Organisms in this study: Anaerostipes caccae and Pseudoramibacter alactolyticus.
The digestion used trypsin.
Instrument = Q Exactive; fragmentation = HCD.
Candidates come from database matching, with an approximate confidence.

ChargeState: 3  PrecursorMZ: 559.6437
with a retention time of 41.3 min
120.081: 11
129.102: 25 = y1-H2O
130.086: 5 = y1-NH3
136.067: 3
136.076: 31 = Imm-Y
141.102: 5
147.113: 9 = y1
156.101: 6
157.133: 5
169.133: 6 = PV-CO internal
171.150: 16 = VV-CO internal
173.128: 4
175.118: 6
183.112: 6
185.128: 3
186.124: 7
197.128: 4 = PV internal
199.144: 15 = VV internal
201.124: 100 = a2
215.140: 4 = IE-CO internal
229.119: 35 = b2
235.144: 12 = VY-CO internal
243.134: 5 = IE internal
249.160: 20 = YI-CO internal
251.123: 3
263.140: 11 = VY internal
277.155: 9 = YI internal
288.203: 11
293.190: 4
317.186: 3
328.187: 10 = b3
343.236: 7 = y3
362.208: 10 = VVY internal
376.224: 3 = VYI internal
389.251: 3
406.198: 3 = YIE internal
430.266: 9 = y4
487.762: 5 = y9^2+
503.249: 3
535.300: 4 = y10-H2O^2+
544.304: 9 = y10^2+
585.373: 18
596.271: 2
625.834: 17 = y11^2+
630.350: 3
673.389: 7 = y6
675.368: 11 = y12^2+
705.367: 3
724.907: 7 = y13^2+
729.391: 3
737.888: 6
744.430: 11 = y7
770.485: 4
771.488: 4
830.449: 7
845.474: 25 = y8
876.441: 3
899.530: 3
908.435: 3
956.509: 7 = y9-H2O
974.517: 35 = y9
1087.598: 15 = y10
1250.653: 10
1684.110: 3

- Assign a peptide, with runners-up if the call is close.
  DIVVYIETADKSPVK
ID confidence: near certain

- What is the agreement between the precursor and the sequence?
  That is an error of +3.6 ppm, since the calculated m/z is 559.6417.

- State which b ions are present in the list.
  b2 and b3.

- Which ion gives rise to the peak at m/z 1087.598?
  The peak at m/z 1087.598 belongs to y10, i.e. the last 10 residues (IETADKSPVK), charge 1+.